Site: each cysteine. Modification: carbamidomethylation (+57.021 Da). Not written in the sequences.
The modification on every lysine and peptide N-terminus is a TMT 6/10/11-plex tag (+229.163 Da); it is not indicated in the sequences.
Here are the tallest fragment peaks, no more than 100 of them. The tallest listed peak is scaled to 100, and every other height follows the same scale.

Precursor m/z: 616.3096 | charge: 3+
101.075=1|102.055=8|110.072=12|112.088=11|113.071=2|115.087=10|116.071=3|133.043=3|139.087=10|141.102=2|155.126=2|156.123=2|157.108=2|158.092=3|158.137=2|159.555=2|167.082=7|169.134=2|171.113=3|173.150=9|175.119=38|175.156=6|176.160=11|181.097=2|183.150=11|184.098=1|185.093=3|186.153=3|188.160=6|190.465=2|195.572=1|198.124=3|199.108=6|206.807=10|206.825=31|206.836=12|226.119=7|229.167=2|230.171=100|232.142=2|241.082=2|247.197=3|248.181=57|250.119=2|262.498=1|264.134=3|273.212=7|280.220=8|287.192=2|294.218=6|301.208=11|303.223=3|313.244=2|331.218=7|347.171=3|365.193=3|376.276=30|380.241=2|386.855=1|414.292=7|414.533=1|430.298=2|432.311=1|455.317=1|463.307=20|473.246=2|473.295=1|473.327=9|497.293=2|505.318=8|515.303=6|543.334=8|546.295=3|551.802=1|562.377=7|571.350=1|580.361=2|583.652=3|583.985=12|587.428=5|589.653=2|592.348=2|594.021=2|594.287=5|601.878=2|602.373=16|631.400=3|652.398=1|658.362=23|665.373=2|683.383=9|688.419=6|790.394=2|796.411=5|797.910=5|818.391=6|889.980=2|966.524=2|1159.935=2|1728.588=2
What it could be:
1. ALEDCSRGS(+79.97)VSK - probable, 90%
2. ALEDCS(+79.97)RGSVSK - outside chance, 10%
Elemental formula: C67[13C]8H130N19[15N]2O28PS; Monoisotopic mass: 1845.9062 Da; Mass error: +0.4 ppm; Intensity explained: 38%; Cleavages seen: 9 of 11; Precursor neutral mass: 1845.907 Da; Stretches of unproven order: S6-G8
Labelled peaks for the first candidate: 102.06 (immonium E) | 112.09 (immonium R-17) | 133.04 (immonium C(cam)) | 230.17 (whole tag) | 273.21 (a1) | 301.21 (b1) | 365.19 (y4(2+)) | 376.28 (y1) | 414.29 (b2) | 463.31 (y2) | 543.33 (b3) | 546.30 (y8-98(2+)) | 562.38 (y3) | 583.65 (prec-98(3+)) | 594.29 (b9-98(2+)) | 631.40 (y4-98) | 658.36 (b4) | 688.42 (y5-98) | 790.39 (a5) | 818.39 (b5)

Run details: Origin (species): Homo sapiens. Sample conditions: strain: MCF-7; material: cells; mixed conditions: estrogen; estrogen plus rapamycin. Which instrument? Q Exactive.